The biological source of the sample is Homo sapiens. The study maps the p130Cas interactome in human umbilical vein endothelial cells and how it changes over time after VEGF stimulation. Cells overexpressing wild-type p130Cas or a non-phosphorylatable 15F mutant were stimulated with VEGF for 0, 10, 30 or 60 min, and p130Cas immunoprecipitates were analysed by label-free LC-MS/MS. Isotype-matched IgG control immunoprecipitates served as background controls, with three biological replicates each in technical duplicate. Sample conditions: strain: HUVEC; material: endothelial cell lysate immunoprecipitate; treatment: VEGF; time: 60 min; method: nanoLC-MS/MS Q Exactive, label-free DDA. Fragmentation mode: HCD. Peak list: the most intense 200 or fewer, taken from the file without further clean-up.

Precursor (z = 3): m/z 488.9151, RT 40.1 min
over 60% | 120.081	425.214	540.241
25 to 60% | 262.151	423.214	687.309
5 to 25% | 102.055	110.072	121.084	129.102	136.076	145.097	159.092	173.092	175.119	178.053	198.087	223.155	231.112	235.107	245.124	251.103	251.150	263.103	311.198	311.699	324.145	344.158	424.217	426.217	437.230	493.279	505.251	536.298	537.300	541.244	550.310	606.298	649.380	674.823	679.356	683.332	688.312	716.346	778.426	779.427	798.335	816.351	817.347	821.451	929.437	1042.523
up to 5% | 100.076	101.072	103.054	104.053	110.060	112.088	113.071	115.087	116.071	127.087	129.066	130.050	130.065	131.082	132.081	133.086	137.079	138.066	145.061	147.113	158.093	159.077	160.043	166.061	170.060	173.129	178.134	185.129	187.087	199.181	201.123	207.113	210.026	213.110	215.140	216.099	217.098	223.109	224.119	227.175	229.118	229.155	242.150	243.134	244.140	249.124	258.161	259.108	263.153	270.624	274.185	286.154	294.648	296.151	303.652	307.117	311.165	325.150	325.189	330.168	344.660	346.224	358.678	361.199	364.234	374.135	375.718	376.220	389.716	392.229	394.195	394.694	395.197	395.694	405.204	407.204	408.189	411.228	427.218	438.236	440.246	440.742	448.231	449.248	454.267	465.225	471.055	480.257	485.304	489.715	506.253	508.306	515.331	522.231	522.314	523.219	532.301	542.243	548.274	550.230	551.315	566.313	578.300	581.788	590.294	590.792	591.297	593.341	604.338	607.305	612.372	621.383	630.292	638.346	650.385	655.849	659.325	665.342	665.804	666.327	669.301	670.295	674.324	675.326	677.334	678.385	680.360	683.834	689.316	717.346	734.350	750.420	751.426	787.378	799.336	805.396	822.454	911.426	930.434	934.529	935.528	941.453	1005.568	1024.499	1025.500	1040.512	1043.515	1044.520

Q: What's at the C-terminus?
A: Arginine, i.e. R.

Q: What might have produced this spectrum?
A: VWHILEFDYSR (almost certain, 99%)

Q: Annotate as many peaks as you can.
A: 120.081 = immonium F, 425.214 = y3, 540.241 = y4, 423.214 = b3, 687.309 = y5, 262.151 = y2, 136.076 = immonium Y, 175.119 = y1, 536.298 = b4, 324.145 = internal WH, 110.072 = immonium H, 102.055 = immonium E, 541.244 = y4 isotope, 816.351 = y6, 778.426 = b6, 437.230 = internal WHI, 649.380 = b5, 688.312 = y5 isotope, 426.217 = y3 isotope, 251.150 = internal HI, 159.092 = immonium W, 424.217 = b3 isotope, 1042.523 = y8, 929.437 = y7, 223.155 = internal HI-CO, 263.103 = internal FD, 245.124 = y2-NH3, 251.103 = internal YS, 121.084 = immonium F isotope, 674.823 = y10-NH3 2+, 779.427 = b6 isotope, 537.300 = b4 isotope, 344.158 = y5 2+, 235.107 = internal FD-CO, 550.310 = internal WHIL, 683.332 = y10 2+, 798.335 = y6-H2O, 493.279 = internal HILE, 650.385 = b5 isotope, 158.093 = y1-NH3, 675.326 = y10-NH3 2+ isotope, 930.434 = y7 isotope, 325.150 = internal WH isotope, 438.236 = internal WHI isotope, 508.306 = a4, 199.181 = internal IL-CO, 408.189 = y3-NH3, 522.231 = y4-H2O, 407.204 = y3-H2O, 215.140 = internal LE-CO, 683.834 = y10 2+ isotope, 542.243 = y4 2nd isotope, 243.134 = internal LE, 590.294 = y9 2+, 296.151 = internal WH-CO, 674.324 = y10-H2O 2+, 590.792 = y9 2+ isotope, 389.716 = b6 2+, 621.383 = a5, 263.153 = y2 isotope, 799.336 = y6-H2O isotope, 364.234 = internal HIL, 213.110 = y3 2+, 112.088 = immonium R-NH3, 523.219 = y4-NH3, 551.315 = internal WHIL isotope, 227.175 = internal IL, 465.225 = y7 2+, 405.204 = b3-H2O, 244.140 = y2-H2O, 258.161 = a2, 669.301 = y5-H2O, 591.297 = y9 2+ 2nd isotope, 137.079 = immonium Y isotope, 344.660 = y5 2+ isotope, 689.316 = y5 2nd isotope, 223.109 = internal YS-CO, 911.426 = y7-H2O, 270.624 = y4 2+, 1040.512 = b8, 286.154 = b2, 427.218 = y3 2nd isotope

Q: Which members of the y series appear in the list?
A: y1, y2, y3, y4, y5, y6, y7, y8, y9 and y10.